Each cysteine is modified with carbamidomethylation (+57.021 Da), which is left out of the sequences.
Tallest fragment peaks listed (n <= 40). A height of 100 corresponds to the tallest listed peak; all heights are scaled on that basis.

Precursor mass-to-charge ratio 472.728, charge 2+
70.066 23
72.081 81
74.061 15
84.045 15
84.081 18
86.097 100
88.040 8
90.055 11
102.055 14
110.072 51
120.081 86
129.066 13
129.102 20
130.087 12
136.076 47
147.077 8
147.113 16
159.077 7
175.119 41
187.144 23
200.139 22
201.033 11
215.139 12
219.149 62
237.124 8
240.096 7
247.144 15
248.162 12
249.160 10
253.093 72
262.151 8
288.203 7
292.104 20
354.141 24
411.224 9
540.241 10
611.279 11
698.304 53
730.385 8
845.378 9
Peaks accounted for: 175.119: y1, 540.241: y4, 611.279: y5, 698.304: y6, 845.378: y7, 247.144: b2, 219.149: a2, 159.077: SA internal, 72.081: immonium V, 88.040: immonium D, 120.081: immonium F, 136.076: immonium Y
Top hit: VFSASYDR
Probability: 99%
Chemical formula: C42H61N11O14
Theoretical neutral mass: 943.4399 Da
Bond coverage: 5 of 7
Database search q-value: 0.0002
Protein match: E3 ubiquitin-protein ligase TRAF7 (TRAF7, Q6Q0C0)
Position in protein: 616-623
Protein's organism: Homo sapiens

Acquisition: The sample was taken from Homo sapiens. Experimental condition: treatment: bait: biotinylated LINC00955 RNA probe. Proteolysis: trypsin. The measurements used Q Exactive HF as the mass spectrometer and HCD for fragmentation.